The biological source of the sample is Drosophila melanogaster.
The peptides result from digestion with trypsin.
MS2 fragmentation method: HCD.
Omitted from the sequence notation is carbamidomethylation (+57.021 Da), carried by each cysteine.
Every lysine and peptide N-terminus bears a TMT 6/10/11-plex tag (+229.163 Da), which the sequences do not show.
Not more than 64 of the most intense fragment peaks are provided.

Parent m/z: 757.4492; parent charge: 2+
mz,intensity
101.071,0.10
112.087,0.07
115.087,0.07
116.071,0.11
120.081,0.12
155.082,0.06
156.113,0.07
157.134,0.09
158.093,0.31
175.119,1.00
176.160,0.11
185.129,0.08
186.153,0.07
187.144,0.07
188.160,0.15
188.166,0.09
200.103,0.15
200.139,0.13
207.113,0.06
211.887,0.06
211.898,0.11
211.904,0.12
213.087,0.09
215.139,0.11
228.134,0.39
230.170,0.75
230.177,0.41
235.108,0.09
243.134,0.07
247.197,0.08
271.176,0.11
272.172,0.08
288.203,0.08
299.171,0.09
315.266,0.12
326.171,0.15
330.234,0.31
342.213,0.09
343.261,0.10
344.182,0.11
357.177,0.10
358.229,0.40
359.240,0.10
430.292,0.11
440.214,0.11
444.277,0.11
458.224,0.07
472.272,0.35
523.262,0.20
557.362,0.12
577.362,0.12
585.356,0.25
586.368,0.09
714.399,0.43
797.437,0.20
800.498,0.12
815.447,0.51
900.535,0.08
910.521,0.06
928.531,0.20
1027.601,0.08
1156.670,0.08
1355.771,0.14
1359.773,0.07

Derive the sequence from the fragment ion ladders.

At charge 2+, a precursor m/z of 757.4492 gives a neutral mass of 1512.884 Da.

Series: y; read from: C-terminus; start: water plus a proton (19.018):
y1 175.119: +156.101 = R
y2 288.203: +113.084 = L/I
y3 359.240: +71.037 = A
y5 586.368: +227.128 = a mass that would fit A + R, or L/I + N, or Q + V
y7 800.498: +214.130 = a mass that would fit L/I + T
y? 1156.670: +356.172 = a gap that this step does not resolve
End of the y ladder to MH+: 357.22 = Q with the terminal +229.16

Take a proton (1.007) as the start and read the b series from the N-terminus:
b1 358.229: +357.222 = Q with the terminal +229.16
b2 472.272: +114.043 = N
b3 585.356: +113.084 = L/I
b4 714.399: +129.043 = E
b5 815.447: +101.048 = T
b6 928.531: +113.084 = L/I
b7 1027.601: +99.070 = V

b 1027.601 plus y 359.240 differs from the neutral mass plus two protons by 128.06 = Q

QNLETIVQAIR, calculated mass 1512.883 Da, is the peptide that was matched. The mass differences alone cannot distinguish L from I.

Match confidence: 99%
Peak identities: 101.07 [imm Q] | 112.09 [imm R-NH3] | 157.13 [internal AI-CO] | 158.09 [y(1)-NH3+] | 175.12 [y(1)+] | 185.13 [internal AI] | 187.14 [internal TI-CO] | 200.10 [internal QA] | 200.14 [internal NL-CO] | 215.14 [internal TI] | 228.13 [internal NL] | 230.17 [whole tag] | 243.13 [internal LE] | 271.18 [y(2)-NH3+] | 288.20 [y(2)+] | 299.17 [internal VQA] | 326.17 [internal LET-H2O] | 330.23 [a(1)+] | 342.21 [y(3)-NH3+] | 344.18 [internal LET] | 357.18 [internal NLE] | 358.23 [b(1)+] | 359.24 [y(3)+] | 444.28 [a(2)+] | 458.22 [internal NLET] | 472.27 [b(2)+] | 557.36 [a(3)+] | 585.36 [b(3)+] | 586.37 [y(5)+] | 714.40 [b(4)+] | 797.44 [b(5)-H2O+] | 800.50 [y(7)+] | 815.45 [b(5)+] | 900.54 [a(6)+] | 910.52 [b(6)-H2O+] | 928.53 [b(6)+] | 1027.60 [b(7)+] | 1156.67 [y(10)+]